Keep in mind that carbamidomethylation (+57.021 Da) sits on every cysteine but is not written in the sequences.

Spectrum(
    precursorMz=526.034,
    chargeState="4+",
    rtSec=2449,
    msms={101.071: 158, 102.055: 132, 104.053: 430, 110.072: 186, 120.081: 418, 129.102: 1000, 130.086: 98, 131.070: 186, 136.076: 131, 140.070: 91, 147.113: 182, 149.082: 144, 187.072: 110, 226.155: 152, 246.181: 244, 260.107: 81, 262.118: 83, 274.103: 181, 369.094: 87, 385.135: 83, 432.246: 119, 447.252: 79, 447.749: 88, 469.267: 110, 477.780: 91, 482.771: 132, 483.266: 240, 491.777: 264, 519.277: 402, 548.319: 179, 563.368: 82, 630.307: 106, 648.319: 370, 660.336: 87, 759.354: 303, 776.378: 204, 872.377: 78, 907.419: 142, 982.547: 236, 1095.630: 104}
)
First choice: HKLALFNSAIVMQESGEVK
Chance of being right: 99%
Could also be: none found
Modified residues: none
Formula: C93H153N25O28S
Backbone bonds with an ion: 10 of 18
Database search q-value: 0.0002
From protein: Protein O-mannosyl-transferase TMTC3 (TMTC3, Q6ZXV5)
Protein's organism: Homo sapiens
Observed mass: 2100.107 Da
Order taken from the database: H1-L5, F6-A9, G16-E17
Explained peaks: y1-H2O at 129.102; M immonium at 104.053; F immonium at 120.081; y5 at 519.277; y6 at 648.319; y7-NH3 at 759.354; b9 2+ at 491.777; y2 at 246.181; b9-NH3 2+ at 483.266; b9 at 982.547; y7 at 776.378; H immonium at 110.072; y1 at 147.113; internal-ESG at 274.103; b10 2+ at 548.319; Q immonium at 101.071; y8 at 907.419; E immonium at 102.055; b9-H2O 2+ at 482.771; y4 at 432.246; internal-GE at 187.072; y6-H2O at 630.307; b10 at 1095.630; y1-NH3 at 130.086; b8-NH3 2+ at 447.749; internal-FN at 262.118; b5 at 563.368; internal-MQ at 260.107; b8-H2O 2+ at 447.252

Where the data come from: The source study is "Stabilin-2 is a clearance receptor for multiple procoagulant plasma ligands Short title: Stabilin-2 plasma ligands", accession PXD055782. The sample was sourced from Homo sapiens. Experimental condition: material: cultured cells incubated with human plasma; treatment: human plasma and biotin (TurboID proximity labeling); extract: streptavidin pull-down of biotinylated proteins. The protease here was trypsin. Fragmentation was carried out by HCD, with Q Exactive as the instrument.